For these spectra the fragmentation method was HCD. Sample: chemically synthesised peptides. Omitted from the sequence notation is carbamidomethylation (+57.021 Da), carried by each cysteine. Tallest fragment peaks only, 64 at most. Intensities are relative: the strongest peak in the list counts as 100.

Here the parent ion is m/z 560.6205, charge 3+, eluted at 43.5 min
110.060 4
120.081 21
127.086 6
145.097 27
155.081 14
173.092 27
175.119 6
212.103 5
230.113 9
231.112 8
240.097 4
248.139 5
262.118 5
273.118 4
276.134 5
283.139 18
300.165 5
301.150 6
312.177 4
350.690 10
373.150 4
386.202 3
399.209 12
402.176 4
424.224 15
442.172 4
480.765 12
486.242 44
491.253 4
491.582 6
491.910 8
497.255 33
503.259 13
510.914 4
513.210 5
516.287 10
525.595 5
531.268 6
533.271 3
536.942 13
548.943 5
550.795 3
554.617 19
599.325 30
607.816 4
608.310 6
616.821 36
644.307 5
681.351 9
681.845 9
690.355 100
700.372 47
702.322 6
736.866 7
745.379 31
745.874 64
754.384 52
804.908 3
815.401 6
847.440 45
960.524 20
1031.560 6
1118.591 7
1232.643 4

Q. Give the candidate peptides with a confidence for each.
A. {"ATQFNSALFTLSSHR": 0.99}

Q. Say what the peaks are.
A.
ion	m/z
immonium F	120.081
a2	145.097
b2-H2O	155.081
b2	173.092
y1	175.119
internal TQ-H2O	212.103
internal TQ	230.113
internal QF-CO	248.139
internal FN	262.118
internal NSA	273.118
internal QF	276.134
b3-H2O	283.139
y5(2+)	300.165
b3	301.150
y2	312.177
y6(2+)	350.690
internal NSAL	386.202
y3	399.209
y7(2+)	424.224
y8(2+)	480.765
y4	486.242
y13(3+)	503.259
y9(2+)	516.287
y14(3+)	536.942
y10-H2O(2+)	550.795
parent-H2O(3+)	554.617
y5	599.325
y11-H2O(2+)	607.816
y11-NH3(2+)	608.310
y11(2+)	616.821
y12-H2O(2+)	681.351
y12-NH3(2+)	681.845
y12(2+)	690.355
y6	700.372
b7-H2O	702.322
y13-H2O(2+)	745.379
y13-NH3(2+)	745.874
y13(2+)	754.384
y14(2+)	804.908
b8-H2O	815.401
y7	847.440
y8	960.524
y9	1031.560
y10	1118.591
y11	1232.643